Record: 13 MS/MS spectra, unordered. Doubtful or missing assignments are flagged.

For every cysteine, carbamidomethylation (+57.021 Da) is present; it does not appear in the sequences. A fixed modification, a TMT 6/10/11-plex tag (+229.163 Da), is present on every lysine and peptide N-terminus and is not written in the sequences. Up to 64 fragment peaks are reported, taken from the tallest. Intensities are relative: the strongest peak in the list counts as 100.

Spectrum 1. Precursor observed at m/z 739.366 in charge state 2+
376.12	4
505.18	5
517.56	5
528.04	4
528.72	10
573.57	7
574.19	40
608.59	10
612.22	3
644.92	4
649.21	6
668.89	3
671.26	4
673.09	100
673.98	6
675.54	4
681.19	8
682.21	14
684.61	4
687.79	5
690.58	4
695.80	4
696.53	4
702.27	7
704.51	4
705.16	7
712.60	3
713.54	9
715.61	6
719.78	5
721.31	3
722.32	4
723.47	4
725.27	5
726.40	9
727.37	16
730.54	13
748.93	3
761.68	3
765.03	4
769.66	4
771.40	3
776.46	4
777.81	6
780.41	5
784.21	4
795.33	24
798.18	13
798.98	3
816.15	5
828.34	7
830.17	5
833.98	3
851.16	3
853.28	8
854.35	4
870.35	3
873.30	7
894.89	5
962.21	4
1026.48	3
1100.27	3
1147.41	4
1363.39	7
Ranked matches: not identified

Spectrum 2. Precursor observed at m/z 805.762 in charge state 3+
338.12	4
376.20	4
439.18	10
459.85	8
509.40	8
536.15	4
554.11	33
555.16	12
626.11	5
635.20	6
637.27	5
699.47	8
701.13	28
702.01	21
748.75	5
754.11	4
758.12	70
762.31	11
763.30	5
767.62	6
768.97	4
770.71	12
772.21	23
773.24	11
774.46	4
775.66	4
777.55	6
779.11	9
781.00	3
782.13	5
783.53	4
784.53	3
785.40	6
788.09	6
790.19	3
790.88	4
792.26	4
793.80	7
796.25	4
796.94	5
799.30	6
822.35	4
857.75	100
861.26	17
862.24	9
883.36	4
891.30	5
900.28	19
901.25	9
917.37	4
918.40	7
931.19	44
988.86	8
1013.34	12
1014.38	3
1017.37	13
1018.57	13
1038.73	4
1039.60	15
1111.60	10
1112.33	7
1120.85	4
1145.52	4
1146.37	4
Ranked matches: not identified

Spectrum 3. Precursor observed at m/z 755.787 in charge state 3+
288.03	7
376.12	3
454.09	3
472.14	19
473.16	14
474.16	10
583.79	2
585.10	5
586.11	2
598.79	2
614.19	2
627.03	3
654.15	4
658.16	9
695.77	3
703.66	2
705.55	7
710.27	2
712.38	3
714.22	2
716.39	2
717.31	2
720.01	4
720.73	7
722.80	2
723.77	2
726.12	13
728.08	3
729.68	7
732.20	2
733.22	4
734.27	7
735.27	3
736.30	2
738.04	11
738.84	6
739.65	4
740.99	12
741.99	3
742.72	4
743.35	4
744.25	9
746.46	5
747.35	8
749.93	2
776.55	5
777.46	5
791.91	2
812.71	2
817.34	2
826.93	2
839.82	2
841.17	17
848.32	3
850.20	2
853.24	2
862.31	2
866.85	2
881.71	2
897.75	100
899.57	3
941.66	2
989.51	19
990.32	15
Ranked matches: unassigned

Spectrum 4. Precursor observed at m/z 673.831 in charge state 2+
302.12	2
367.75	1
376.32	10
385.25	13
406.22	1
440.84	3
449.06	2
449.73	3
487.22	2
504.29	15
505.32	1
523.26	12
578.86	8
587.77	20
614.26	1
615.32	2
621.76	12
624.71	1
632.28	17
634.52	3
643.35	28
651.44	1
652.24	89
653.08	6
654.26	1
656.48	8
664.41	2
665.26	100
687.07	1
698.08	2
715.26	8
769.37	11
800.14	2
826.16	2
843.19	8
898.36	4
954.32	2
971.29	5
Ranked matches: not identified

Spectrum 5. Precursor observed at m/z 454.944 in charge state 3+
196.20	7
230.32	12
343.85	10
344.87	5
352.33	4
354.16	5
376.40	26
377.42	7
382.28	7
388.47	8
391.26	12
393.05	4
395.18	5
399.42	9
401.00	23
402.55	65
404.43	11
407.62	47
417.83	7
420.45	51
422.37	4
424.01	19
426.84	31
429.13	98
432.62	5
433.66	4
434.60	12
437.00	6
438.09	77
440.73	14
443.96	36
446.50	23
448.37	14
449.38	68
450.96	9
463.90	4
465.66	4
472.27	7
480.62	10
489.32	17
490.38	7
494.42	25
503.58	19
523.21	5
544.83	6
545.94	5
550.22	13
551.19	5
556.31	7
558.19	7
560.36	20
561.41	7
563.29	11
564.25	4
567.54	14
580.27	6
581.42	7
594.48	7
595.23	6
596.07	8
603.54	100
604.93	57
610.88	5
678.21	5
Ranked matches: unassigned

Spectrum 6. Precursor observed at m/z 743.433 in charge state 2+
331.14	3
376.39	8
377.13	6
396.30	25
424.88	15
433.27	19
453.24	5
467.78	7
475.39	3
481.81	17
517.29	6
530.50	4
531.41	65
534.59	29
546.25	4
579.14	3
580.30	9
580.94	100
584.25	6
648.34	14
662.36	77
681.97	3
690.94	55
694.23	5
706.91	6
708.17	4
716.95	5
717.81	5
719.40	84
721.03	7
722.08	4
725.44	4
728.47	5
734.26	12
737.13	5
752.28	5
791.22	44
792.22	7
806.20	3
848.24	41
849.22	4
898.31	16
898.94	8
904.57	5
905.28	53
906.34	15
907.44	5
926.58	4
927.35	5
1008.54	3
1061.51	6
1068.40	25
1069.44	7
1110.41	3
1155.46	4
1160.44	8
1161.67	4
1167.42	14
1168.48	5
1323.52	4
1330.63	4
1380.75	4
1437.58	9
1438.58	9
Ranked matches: no peptide assigned

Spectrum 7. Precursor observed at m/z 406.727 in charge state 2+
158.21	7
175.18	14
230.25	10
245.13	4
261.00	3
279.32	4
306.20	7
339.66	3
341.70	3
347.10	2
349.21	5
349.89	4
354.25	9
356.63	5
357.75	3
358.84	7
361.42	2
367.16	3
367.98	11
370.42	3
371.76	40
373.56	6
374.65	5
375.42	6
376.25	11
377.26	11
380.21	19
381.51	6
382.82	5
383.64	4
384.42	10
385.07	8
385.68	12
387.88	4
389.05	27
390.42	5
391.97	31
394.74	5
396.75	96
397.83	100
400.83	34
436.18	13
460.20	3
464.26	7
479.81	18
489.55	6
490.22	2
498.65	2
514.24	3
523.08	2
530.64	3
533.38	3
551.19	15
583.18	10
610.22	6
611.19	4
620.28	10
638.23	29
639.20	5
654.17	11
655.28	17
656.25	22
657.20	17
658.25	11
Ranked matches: unknown

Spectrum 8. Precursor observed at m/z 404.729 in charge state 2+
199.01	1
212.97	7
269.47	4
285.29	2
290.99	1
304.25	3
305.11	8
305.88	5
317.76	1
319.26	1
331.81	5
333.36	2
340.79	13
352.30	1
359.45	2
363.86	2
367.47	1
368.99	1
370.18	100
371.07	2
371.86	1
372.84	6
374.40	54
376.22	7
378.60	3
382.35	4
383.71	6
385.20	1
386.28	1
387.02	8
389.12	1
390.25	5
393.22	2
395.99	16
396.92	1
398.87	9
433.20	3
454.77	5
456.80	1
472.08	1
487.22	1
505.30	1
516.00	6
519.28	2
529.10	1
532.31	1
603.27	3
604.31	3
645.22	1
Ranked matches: no reliable match

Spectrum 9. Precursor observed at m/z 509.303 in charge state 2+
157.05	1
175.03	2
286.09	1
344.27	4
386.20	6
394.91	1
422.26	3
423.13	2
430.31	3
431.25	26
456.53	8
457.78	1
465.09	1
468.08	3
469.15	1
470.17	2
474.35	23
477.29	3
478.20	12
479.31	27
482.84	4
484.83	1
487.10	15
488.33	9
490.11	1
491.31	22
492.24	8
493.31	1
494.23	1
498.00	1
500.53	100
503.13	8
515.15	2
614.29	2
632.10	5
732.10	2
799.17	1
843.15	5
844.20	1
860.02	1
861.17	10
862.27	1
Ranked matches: no peptide assigned

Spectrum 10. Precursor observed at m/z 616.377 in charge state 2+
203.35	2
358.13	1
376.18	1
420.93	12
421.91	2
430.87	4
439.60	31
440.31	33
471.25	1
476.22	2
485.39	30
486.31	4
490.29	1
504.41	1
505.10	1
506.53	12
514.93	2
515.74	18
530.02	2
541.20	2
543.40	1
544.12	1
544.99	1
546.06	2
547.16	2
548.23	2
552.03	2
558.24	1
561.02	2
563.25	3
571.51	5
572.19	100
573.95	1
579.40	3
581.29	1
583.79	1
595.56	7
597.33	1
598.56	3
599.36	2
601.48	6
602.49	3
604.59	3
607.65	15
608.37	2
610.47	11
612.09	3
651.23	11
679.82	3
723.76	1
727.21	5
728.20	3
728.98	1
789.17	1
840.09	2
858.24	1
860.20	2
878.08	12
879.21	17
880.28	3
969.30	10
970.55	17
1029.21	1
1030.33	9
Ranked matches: no peptide assigned

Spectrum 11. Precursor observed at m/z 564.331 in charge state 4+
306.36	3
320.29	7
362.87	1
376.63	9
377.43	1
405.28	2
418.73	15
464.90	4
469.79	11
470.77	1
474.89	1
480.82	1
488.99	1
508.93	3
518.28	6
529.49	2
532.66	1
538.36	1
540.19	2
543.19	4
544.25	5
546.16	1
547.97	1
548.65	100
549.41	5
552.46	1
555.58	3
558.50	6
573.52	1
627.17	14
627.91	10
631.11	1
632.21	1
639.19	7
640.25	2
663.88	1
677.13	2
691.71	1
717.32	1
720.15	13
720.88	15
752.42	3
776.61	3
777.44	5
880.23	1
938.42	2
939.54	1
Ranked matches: no confident match

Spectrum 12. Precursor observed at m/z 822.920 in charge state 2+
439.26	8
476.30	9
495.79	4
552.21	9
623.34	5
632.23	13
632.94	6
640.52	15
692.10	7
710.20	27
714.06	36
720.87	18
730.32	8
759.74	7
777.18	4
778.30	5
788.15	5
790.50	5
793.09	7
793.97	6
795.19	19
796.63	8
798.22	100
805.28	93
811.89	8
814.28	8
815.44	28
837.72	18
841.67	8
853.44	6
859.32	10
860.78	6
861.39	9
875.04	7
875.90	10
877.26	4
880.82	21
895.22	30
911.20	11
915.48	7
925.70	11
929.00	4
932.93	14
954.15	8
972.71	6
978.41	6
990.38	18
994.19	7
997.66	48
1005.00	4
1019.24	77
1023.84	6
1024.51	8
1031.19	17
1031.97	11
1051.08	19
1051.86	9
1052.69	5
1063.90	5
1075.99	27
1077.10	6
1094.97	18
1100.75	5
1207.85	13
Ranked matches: no peptide assigned

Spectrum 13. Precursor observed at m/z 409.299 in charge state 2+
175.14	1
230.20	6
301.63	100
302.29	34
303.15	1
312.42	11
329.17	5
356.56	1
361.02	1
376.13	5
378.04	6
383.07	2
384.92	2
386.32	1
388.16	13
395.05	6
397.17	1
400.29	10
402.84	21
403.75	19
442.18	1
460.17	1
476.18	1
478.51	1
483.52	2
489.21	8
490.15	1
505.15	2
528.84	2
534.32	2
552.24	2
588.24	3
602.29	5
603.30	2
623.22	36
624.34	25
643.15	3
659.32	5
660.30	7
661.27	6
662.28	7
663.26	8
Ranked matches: none found

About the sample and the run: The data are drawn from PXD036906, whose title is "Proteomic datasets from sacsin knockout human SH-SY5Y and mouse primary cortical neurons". The sample material stems from Mus musculus. The peptides come from proteins digested with trypsin. The fragmentation method was CID. Fragment m/z values are accurate only to about 0.5.